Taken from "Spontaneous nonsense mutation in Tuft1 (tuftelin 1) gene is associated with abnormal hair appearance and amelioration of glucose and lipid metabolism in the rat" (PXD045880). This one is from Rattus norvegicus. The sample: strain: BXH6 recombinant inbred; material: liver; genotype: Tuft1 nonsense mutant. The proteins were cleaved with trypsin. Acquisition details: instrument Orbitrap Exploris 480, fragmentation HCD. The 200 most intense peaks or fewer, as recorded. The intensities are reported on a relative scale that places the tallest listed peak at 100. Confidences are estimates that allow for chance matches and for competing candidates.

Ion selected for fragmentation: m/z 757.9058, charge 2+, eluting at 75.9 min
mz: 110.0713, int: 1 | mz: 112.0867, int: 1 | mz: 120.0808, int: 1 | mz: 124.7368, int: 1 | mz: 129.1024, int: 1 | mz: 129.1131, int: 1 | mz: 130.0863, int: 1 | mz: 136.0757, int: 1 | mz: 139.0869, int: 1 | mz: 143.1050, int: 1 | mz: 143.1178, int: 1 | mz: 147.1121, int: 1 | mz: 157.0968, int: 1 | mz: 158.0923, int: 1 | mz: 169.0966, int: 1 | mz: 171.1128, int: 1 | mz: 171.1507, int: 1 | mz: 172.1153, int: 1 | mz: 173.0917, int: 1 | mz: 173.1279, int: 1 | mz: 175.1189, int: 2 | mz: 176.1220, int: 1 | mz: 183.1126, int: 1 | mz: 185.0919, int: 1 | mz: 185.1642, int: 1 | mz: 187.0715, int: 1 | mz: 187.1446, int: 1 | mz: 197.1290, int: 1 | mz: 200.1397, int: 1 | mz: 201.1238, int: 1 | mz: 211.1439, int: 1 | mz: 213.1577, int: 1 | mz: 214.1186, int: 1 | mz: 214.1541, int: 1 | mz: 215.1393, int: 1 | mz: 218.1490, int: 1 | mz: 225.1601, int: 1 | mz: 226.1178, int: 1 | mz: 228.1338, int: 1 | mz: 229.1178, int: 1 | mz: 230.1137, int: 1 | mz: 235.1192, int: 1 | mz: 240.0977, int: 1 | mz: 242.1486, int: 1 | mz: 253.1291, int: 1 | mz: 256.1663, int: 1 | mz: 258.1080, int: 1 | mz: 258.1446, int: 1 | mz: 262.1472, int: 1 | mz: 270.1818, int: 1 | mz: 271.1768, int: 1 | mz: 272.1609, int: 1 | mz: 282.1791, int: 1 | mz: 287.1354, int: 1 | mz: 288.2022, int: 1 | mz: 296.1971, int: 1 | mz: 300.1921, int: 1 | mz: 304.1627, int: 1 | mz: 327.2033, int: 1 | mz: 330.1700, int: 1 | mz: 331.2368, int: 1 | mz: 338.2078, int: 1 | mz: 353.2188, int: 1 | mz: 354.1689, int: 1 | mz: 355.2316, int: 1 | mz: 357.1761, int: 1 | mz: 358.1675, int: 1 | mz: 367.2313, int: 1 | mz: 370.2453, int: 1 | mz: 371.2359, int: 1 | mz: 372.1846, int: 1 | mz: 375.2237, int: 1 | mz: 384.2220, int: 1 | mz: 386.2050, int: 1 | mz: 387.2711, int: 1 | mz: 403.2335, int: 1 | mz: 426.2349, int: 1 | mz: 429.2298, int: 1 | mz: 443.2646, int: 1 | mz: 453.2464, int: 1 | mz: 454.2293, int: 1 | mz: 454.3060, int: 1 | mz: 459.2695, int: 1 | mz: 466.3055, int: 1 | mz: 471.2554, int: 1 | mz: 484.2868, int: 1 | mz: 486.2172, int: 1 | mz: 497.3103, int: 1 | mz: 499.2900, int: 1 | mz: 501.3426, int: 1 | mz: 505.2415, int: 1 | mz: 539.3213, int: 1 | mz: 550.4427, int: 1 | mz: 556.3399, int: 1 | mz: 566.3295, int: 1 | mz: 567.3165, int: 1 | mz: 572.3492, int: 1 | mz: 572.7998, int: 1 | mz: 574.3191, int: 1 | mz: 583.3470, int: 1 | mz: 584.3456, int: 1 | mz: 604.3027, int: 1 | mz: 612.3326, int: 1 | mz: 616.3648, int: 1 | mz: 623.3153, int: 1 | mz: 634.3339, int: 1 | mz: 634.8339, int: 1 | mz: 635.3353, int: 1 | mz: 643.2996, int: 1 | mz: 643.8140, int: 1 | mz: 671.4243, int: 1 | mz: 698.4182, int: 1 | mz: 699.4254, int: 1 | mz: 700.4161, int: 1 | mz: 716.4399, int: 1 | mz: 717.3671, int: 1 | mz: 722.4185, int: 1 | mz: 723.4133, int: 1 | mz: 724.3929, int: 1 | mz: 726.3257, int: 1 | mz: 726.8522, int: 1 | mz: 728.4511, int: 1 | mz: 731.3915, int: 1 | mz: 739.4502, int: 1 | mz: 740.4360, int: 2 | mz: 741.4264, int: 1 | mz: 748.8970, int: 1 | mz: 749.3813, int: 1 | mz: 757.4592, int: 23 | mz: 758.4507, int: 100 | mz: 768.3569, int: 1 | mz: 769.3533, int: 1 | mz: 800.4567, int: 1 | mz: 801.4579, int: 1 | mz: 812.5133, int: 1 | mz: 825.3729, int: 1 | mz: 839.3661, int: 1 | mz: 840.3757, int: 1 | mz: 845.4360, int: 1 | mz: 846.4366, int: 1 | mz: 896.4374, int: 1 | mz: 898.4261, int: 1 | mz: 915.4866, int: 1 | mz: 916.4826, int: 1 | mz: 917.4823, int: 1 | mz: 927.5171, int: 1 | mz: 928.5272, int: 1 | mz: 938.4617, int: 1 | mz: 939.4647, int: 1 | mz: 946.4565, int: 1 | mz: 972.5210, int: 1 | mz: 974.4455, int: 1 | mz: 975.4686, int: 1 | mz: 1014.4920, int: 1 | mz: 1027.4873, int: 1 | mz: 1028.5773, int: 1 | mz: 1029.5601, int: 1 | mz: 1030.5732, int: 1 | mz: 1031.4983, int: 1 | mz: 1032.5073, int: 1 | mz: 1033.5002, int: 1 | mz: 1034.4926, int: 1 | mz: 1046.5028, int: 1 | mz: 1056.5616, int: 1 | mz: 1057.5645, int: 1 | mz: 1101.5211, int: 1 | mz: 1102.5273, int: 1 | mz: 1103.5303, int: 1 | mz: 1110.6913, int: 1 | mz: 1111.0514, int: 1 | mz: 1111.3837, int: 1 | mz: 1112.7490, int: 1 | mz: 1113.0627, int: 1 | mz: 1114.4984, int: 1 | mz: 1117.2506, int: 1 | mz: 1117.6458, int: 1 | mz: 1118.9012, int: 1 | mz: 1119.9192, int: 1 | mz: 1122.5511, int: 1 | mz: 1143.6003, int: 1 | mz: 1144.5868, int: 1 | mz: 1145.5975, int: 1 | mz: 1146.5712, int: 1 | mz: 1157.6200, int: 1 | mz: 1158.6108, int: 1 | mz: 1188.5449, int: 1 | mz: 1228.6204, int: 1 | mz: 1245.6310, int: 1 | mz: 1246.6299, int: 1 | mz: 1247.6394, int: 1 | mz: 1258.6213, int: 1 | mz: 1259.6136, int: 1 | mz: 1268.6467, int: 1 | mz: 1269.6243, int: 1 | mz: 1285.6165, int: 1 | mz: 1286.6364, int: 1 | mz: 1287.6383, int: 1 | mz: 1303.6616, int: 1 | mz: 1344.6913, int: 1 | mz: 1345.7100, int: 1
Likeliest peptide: AVVTLDANDDGILAK
Match confidence: near certain
PTMs: none; Elemental formula: C65H111N17O24; Calculated monoisotopic mass: 1513.7988 Da; Precursor error: -1.1 ppm; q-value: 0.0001; Residues whose order the peaks leave open: A1-V2, G11-I12
Identified fragments: y1-18 = 129.1024; y1-17 = 130.0863; a2 = 143.1178; y1 = 147.1121; b2 = 171.1128; b2+i = 172.1153; y2-18 = 200.1397; y2-17 = 201.1238; y2 = 218.1490; b3 = 270.1818; int. VVT-18 = 282.1791; int. VVT = 300.1921; y3 = 331.2368; b4-18 = 353.2188; int. GILA = 355.2316; b4 = 371.2359; b5-18 = 466.3055; y5 = 501.3426; y11(2+) = 572.7998; y6 = 616.3648; y12(2+) = 623.3153; y7 = 731.3915; precursor-18(2+) = 748.8970; precursor-17(2+) = 749.3813; y8 = 845.4360; y8+i = 846.4366; y9 = 916.4826; y9+i = 917.4823; b10 = 1014.4920; y10 = 1031.4983; y10+i = 1032.5073; y11 = 1144.5868; y11+i = 1145.5975; y12-17 = 1228.6204; y12 = 1245.6310; y12+i = 1246.6299; y12+2i = 1247.6394; y13 = 1344.6913